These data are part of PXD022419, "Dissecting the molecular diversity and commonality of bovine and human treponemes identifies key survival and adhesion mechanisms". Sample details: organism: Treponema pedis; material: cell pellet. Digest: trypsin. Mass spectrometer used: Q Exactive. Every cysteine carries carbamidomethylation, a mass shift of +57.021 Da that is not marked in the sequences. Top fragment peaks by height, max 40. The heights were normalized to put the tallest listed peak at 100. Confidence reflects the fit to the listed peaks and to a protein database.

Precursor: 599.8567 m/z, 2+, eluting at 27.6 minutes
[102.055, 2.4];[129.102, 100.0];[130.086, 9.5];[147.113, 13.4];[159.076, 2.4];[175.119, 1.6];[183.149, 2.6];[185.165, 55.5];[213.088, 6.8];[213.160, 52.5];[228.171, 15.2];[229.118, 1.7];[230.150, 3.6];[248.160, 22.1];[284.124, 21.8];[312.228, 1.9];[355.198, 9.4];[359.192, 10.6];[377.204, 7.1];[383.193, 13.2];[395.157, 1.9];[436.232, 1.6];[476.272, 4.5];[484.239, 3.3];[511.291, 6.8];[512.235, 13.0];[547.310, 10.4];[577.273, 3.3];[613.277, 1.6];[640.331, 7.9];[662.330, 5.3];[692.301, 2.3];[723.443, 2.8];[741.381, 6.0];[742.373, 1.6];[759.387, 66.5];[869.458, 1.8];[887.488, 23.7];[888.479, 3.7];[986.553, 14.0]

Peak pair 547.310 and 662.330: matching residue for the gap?
A difference of 115.020 is observed; it matches aspartate (D), residue mass 115.027.

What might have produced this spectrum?
VLVKPDAVETK, probability 99%

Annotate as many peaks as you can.
y1-H2O 129.102
y7 759.387
a2 185.165
b2 213.160
y8 887.488
y2 248.160
internal PDA 284.124
internal VK 228.171
y9 986.553
y1 147.113
internal PDAV 383.193
internal PDAVE 512.235
y3-H2O 359.192
y5 547.310
y1-NH3 130.086
y3 377.204
internal PD 213.088
y7-H2O 741.381
y6 662.330
y4 476.272
y2-H2O 230.150
b7 723.443
imm E 102.055
b3 312.228
internal VE 229.118